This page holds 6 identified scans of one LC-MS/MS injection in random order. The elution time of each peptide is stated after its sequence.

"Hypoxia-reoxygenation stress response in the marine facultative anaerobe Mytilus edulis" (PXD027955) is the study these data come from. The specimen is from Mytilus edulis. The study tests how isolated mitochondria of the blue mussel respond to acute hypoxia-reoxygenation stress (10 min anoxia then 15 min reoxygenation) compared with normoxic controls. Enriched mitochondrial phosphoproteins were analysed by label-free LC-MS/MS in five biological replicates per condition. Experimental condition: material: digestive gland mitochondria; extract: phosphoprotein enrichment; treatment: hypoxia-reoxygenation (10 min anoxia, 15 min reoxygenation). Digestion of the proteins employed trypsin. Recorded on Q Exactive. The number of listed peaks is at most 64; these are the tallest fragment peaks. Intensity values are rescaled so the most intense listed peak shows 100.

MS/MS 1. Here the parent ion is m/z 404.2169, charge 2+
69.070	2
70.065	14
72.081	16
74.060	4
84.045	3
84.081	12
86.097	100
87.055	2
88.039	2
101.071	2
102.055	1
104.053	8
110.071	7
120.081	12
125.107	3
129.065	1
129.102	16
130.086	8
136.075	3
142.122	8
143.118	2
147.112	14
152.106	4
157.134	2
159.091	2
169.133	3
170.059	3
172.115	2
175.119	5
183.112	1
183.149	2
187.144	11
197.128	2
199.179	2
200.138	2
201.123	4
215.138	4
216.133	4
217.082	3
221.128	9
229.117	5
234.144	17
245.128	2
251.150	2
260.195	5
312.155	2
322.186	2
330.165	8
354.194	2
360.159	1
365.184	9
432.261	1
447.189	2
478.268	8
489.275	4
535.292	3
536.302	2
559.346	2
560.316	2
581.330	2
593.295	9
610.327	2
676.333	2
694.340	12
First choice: LTDLMSK
Estimated probability: 99%
Also possible: -
Assignments:
74.060: imm T
84.081: imm K-17
86.097: imm L/I
88.039: imm D
104.053: imm M
129.102: y1-18
130.086: y1-17
147.112: y1
187.144: a2
197.128: b2-18
201.123: int DL-28
215.138: b2
216.133: y2-18
217.082: int TD
229.117: int DL
234.144: y2
312.155: b3-18
330.165: b3
360.159: int DLM
365.184: y3
447.189: int DLMS
478.268: y4
593.295: y5
676.333: y6-18
694.340: y6
RT: 47.2 min

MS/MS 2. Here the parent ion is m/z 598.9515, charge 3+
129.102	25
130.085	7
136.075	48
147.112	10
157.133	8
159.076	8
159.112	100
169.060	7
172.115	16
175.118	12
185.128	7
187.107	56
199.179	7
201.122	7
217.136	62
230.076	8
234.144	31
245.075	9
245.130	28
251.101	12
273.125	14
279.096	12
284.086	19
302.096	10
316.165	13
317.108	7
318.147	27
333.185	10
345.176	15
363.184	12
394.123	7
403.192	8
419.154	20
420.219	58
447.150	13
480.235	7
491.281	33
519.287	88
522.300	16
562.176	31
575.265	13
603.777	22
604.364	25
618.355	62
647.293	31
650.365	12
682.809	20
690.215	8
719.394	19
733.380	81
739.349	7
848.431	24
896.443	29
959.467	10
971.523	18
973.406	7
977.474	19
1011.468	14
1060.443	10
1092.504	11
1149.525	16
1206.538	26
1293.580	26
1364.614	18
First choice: SVMLASGGDEEDIKESK
Estimated probability: 99%
Also possible: -
Assignments:
129.102: y1-18
130.085: y1-17
147.112: y1
157.133: int LA-28
159.076: int AS
159.112: a2
185.128: int LA
187.107: b2
217.136: int ML-28
230.076: int GGD
234.144: y2
245.075: int DE
245.130: int ML
316.165: int MLA
317.108: int SGGD
318.147: b3
345.176: y3-18
363.184: y3
480.235: y8-18^2+
491.281: y4
575.265: y10^2+
603.777: y11^2+
604.364: y5
647.293: y12^2+
682.809: y13^2+
719.394: y6
739.349: y14^2+
848.431: y7
959.467: y8-18
977.474: y8
1092.504: y9
1149.525: y10
1206.538: y11
1293.580: y12
1364.614: y13
Likely interfering peptide: EGDYDVVSGTR/2 at m/z 599.27, with y1 175.118, b3 302.096, y3 333.185, y4 420.219, y5 519.287, y6 618.355, y7 733.380, y8 896.443, y9 1011.468
RT: 54.4 min

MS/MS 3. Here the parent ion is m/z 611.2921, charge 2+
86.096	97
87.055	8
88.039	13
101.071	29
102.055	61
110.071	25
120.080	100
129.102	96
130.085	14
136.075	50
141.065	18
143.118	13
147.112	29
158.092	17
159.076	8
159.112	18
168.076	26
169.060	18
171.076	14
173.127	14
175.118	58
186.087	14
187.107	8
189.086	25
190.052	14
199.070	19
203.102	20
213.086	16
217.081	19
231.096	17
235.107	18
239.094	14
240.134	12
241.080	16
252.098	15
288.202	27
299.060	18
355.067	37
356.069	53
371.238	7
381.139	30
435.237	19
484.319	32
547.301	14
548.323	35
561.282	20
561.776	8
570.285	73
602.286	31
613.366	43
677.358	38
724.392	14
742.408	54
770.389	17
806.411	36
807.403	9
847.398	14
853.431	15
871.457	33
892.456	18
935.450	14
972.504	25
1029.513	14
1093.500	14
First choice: QGTEEELM[Oxidation]LR
Estimated probability: 99%
Also possible: -
Assignments:
86.096: imm L/I
101.071: a1
102.055: imm E
158.092: a2
168.076: b2-18
169.060: b2-17
175.118: y1
186.087: b2
288.202: y2
371.238: y3-64
435.237: y3
484.319: y4-64
548.323: y4
602.286: p-18^2+
613.366: y5-64
677.358: y5
742.408: y6-64
806.411: y6
935.450: y7
1029.513: y9-64
1093.500: y9
RT: 56.0 min

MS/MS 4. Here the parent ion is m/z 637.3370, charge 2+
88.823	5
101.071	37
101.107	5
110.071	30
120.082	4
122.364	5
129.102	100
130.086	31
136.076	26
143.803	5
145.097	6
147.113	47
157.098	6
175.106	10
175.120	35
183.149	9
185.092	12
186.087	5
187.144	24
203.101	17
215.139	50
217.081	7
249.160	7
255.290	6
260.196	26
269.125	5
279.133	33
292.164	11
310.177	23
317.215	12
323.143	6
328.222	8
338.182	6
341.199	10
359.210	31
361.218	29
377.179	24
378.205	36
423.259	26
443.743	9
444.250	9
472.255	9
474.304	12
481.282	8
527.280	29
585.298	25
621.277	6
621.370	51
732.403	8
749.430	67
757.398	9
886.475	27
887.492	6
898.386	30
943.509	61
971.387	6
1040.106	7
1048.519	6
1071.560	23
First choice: TTQGHQFISVR
Estimated probability: 99%
Also possible: -
Assignments:
101.071: imm Q
110.071: imm H
120.082: imm F
175.106: a2
175.120: y1
185.092: b2-18
203.101: b2
323.143: int QGH
361.218: y3
443.743: y7^2+
472.255: y8^2+
474.304: y4
527.280: y9-18^2+
621.370: y5
732.403: y6-17
749.430: y6
886.475: y7
943.509: y8
1071.560: y9
RT: 35.0 min

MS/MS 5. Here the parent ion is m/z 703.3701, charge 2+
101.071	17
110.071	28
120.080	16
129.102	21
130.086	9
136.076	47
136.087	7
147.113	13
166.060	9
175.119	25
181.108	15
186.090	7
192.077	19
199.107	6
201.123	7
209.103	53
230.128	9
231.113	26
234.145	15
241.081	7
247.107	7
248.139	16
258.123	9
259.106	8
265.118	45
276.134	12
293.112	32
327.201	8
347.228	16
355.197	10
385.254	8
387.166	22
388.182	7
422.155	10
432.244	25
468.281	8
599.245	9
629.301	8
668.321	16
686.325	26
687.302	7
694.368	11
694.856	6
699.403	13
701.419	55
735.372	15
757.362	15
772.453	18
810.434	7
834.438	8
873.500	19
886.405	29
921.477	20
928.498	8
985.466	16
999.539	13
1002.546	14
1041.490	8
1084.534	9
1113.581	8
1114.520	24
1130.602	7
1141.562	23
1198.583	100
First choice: QFQETAPTGVLSK
Estimated probability: 99%
Also possible: -
Assignments:
101.071: a1
120.080: imm F
129.102: y1-18
130.086: y1-17
147.113: y1
234.145: y2
248.139: a2
258.123: b2-18
259.106: b2-17
276.134: b2
347.228: y3
355.197: int PTGV
387.166: b3-17
468.281: int PTGVL
687.302: b6-18
694.368: p-18^2+
694.856: p-17^2+
701.419: y7
772.453: y8
873.500: y9
1002.546: y10
1041.490: b10-18
1113.581: y11-17
1130.602: y11
RT: 63.9 min

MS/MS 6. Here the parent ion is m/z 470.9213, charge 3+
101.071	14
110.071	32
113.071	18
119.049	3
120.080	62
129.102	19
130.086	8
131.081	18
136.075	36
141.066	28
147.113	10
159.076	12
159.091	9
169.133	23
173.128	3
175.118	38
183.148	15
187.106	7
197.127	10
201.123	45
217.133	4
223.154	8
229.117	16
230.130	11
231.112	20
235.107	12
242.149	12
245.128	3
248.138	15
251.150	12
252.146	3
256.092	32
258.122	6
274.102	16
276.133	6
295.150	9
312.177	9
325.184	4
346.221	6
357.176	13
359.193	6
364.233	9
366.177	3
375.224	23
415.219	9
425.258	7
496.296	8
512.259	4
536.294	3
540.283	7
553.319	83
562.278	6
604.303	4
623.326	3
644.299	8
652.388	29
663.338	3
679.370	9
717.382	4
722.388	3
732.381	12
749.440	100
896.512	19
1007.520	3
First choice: GTDIQFPVGAIHR
Estimated probability: 99%
Also possible: -
Assignments:
101.071: imm Q
110.071: imm H
120.080: imm F
131.081: a2
141.066: b2-18
159.076: b2
169.133: int PV-28
175.118: y1
197.127: int PV
201.123: int DI-28
217.133: int FP-28
223.154: int IH-28
229.117: int DI
242.149: int IQ
245.128: int FP
248.138: int QF-28
251.150: int IH
256.092: b3-18
274.102: b3
276.133: int QF
295.150: y2-17
312.177: y2
325.184: int PVGA
357.176: int DIQ
375.224: y7^2+
425.258: y3
496.296: y4
536.294: y5-17
553.319: y5
644.299: b6-18
652.388: y6
749.440: y7
896.512: y8
RT: 78.5 min